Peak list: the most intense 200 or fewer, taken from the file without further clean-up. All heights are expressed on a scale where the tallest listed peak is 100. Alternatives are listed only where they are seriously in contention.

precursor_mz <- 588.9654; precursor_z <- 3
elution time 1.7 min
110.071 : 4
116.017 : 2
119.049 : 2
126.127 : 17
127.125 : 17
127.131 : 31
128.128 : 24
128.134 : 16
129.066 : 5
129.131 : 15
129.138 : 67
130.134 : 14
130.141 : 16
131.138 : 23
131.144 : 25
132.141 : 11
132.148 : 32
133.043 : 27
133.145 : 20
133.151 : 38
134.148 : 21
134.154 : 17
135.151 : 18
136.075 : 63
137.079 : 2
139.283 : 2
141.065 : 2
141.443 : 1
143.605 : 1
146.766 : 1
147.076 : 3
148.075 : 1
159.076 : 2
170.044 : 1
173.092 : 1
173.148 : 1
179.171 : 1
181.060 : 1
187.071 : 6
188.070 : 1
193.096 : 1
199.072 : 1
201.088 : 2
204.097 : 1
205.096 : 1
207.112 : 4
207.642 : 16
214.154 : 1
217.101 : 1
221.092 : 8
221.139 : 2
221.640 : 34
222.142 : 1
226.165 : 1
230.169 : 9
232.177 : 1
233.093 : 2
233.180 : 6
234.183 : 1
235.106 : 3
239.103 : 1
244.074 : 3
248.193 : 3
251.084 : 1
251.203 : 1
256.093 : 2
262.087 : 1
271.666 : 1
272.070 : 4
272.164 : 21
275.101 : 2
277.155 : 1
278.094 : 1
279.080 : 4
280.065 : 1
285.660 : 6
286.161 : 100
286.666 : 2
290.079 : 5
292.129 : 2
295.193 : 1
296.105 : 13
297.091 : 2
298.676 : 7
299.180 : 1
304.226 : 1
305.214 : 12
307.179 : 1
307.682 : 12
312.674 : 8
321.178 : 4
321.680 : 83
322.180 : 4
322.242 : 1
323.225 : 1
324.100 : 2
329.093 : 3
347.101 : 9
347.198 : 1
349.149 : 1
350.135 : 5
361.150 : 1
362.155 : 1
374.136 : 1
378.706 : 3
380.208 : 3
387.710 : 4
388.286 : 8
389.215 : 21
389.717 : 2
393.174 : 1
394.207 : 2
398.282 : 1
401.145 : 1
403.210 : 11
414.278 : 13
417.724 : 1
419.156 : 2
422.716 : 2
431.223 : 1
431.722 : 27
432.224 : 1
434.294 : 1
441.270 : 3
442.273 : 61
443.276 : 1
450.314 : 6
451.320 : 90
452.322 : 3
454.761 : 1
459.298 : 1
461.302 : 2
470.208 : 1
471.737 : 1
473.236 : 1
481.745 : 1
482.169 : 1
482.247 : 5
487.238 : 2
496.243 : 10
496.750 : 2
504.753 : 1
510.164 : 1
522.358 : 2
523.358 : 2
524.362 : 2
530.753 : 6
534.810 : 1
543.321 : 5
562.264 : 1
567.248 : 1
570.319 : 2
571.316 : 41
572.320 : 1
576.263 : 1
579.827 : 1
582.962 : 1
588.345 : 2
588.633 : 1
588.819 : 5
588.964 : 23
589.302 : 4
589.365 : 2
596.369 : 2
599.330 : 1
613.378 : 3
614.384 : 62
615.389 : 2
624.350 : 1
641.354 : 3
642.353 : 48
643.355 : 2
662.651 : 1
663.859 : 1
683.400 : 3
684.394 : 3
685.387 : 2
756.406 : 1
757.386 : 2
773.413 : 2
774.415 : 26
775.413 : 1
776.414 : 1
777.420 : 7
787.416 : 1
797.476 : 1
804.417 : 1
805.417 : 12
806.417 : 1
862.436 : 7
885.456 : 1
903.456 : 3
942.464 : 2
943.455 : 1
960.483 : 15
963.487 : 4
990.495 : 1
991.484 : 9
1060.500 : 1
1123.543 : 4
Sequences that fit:
- [TMTpro]-HEAYGEC[Carbamidomethyl]YK[TMTpro] 0.99
Calculated monoisotopic mass: 1763.8798 Da | Error: -3.1 ppm | Protein: Collagen alpha-2(VI) chain (COL6A2, P12110) | Location: 240-248 | Protein's organism: Homo sapiens
Peak annotations: 110.071 [Imm-H] | 126.127 [tag reporter] | 127.125 [tag reporter] | 127.131 [tag reporter] | 128.128 [tag reporter] | 128.134 [tag reporter] | 129.131 [tag reporter] | 129.138 [tag reporter] | 130.134 [tag reporter] | 130.141 [tag reporter] | 131.138 [tag reporter] | 131.144 [tag reporter] | 132.141 [tag reporter] | 132.148 [tag reporter] | 133.043 [Imm-C(cam)] | 133.145 [tag reporter] | 133.151 [tag reporter] | 134.148 [tag reporter] | 134.154 [tag reporter] | 135.151 [tag reporter] | 136.075 [Imm-Y] | 137.079 [Imm-Y iso1] | 159.076 [internal GE-CO] | 173.092 [internal EA-CO] | 187.071 [internal GE] | 193.096 [internal YG-CO] | 201.088 [internal EA] | 207.112 [internal AY-CO] | 221.092 [internal YG] | 221.640 [b1++] | 222.142 [b1++ iso1] | 226.165 [y1++] | 235.106 [internal AY] | 262.087 [internal EC[Carbamidomethyl]-CO] | 272.070 [internal EC[Carbamidomethyl]-H2O] | 277.155 [b2-H2O++] | 286.161 [b2++] | 286.666 [b2++ iso1] | 290.079 [internal EC[Carbamidomethyl]] | 292.129 [internal AYG] | 296.105 [internal C[Carbamidomethyl]Y-CO] | 305.214 [intact tag] | 312.674 [b3-H2O++] | 321.680 [b3++] | 322.180 [b3++ iso1] | 324.100 [internal C[Carbamidomethyl]Y] | 329.093 [internal GEC[Carbamidomethyl]-H2O] | 347.101 [internal GEC[Carbamidomethyl]] | 350.135 [internal YGE] | 387.710 [y3++] | 394.207 [b4-H2O++] | 403.210 [b4++] | 414.278 [a1+] | 422.716 [b5-H2O++] | 431.722 [b5++] | 432.224 [b5++ iso1] | 434.294 [y1-NH3+] | 442.273 [b1+] | 443.276 [b1+ iso1] | 451.320 [y1+] | 452.322 [y1+ iso1] | 471.737 [y5-H2O++] | 487.238 [b6-H2O++] | 496.243 [b6++] | 510.164 [internal YGEC[Carbamidomethyl]] | 543.321 [a2+] | 567.248 [b7-H2O++] | 571.316 [b2+] | 572.320 [b2+ iso1] | 576.263 [b7++] | 582.962 [precursor-H2O+++] | 588.964 [precursor+++] | 589.302 [precursor+++ iso1] | 596.369 [y2-H2O+] | 614.384 [y2+] | 615.389 [y2+ iso1] | 642.353 [b3+] | 643.355 [b3+ iso1] | 756.406 [y3-H2O+] | 757.386 [y3-NH3+] | 774.415 [y3+] | 775.413 [y3+ iso1] | 776.414 [y3+ iso2] | 777.420 [a4+] | 805.417 [b4+] | 806.417 [b4+ iso1] | 862.436 [b5+] | 903.456 [y4+] | 942.464 [y5-H2O+] | 943.455 [y5-NH3+] | 960.483 [y5+] | 963.487 [a6+] | 991.484 [b6+] | 1123.543 [y6+]

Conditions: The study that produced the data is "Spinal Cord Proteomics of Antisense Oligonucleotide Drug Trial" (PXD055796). This one is from Homo sapiens. The sample: run type: fraction series; material: spinal cord tissue; extract: high-pH reversed-phase peptide fraction; fraction: 62. The proteins had been digested by trypsin. Tandem mass spectra were obtained on Orbitrap Astral by means of HCD fragmentation.